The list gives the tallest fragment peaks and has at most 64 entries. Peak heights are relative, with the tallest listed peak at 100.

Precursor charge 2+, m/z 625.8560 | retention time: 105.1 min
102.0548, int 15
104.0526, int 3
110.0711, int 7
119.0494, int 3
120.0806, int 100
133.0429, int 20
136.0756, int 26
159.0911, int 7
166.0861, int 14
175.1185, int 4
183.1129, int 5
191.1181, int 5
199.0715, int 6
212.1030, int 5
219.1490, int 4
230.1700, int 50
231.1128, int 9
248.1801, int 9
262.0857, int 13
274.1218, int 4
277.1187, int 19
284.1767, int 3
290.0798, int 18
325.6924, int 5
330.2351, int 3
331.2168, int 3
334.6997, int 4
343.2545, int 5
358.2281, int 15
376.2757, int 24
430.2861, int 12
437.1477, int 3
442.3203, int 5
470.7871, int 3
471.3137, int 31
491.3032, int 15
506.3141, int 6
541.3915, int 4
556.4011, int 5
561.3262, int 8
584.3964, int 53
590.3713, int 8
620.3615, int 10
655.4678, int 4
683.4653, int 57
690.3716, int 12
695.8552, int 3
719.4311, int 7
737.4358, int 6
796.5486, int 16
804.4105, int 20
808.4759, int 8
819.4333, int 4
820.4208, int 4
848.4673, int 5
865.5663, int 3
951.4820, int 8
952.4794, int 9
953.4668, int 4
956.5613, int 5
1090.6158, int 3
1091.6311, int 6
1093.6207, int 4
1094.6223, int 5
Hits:
1) (tmt)-QLLVIC(cam)EF | 0.99
PTMs: a TMT 6/10/11-plex tag on the N-terminus and carbamidomethylation on C6
Formula: C55[13C]4H96N11[15N]O15S
Backbone bonds with an ion: 6 of 7
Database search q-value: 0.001
Residues the ladder does not order: C6-E7
Peak identities:
  102.05 Imm-E
  120.08 Imm-F
  133.04 Imm-C(cam)
  166.09 y1
  230.17 cleaved tag
  262.09 C(cam)E-CO internal
  274.12 IC(cam) internal
  277.12 y2-H2O
  290.08 C(cam)E internal
  330.24 a1
  358.23 b1
  437.15 y3-H2O
  471.31 b2
  556.40 a3
  584.40 b3
  655.47 a4
  683.47 b4
  796.55 b5

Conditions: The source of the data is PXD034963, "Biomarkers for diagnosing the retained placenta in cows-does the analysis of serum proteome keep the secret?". Origin (species): Bos taurus. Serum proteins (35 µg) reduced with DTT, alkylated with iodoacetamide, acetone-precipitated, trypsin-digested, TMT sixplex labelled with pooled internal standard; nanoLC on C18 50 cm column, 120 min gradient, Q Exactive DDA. Experimental condition: material: serum; time: 12-24 h after calving; mixed groups: retained placenta and physiologic puerperium samples plus pooled internal standard. Protein cleavage by trypsin. Analysis was carried out on Q Exactive.